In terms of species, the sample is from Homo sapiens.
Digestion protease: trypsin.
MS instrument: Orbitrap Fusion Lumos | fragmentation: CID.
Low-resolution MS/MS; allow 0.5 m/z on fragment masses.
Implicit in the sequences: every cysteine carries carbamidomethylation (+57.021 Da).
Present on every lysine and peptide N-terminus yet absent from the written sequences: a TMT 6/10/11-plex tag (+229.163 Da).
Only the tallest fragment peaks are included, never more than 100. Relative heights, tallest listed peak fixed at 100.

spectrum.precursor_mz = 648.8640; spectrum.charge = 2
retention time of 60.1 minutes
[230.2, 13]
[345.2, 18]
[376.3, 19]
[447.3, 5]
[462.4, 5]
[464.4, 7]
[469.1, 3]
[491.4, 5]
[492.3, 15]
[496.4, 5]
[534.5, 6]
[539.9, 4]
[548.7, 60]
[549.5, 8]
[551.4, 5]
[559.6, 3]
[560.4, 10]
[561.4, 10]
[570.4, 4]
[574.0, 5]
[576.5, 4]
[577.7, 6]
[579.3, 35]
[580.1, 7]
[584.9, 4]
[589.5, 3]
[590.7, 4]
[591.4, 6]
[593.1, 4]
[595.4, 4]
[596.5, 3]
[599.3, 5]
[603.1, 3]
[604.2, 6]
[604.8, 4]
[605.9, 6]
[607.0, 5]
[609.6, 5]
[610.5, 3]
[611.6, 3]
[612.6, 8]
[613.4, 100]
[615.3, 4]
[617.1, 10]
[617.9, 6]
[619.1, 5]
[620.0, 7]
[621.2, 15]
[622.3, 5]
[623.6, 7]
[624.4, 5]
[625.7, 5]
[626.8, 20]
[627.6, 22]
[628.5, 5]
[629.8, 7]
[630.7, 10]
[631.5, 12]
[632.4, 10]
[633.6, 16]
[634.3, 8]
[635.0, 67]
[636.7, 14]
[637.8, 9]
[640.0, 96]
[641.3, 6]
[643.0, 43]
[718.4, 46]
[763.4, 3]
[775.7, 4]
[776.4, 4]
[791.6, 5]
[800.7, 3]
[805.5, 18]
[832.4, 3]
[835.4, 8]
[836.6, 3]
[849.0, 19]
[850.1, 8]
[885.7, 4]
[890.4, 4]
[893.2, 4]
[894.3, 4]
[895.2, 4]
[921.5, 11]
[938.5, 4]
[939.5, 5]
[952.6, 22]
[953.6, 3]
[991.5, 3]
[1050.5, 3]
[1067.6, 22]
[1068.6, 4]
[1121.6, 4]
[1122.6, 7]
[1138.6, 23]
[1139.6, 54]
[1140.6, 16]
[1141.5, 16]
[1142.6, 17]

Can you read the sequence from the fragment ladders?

Precursor neutral mass is 1295.713 Da (m/z 648.8640, charge state 2+).

y ladder as read from the C-terminus, with water plus a proton (19.018) as the base:
y1 376.3: +357.3 = K(+229.16)
y2 447.3: +71.0 = A
y3 534.5: +87.2 = S
y5 718.4: +183.9 = a gap that fits A + L/I, or P + S (order open)
y6 805.5: +87.1 = S
y7 952.6: +147.1 = F
Subtracting the last y ion from MH+: 344.1 = D with the terminal +229.16

b series from the N-terminal end, starting value H+ (1.007):
b1 345.2: +344.2 = D with the terminal +229.16
b2 492.3: +147.1 = F
b3 579.3: +87.0 = S
b5 763.4: +184.1 = a gap that fits A + L/I, or P + S (order open)
b7 921.5: +158.1 = a gap that fits A + S, or G + T (order open)
From the last b ion up to MH+ less water: 357.2 = K(+229.16)

The steps fix DFS[gap 184.1]SAK, where a mass stands for residues that they leave open.

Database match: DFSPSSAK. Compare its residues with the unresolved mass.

184.1 = PS (calculated 184.085)
Peptide mass: 1295.713 Da (calculated).

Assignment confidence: confident
Assigned peaks:
y1 376.3
y2 447.3
y3 534.5
y5 718.4
y6 805.5
y7 952.6
b1 345.2
b2 492.3
b3 579.3
b5 763.4
b7 921.5
b3-H2O 561.4
b6-H2O 832.4
a2 464.4
a3 551.4
prec-H2O^2 640.0
y7 iso1 953.6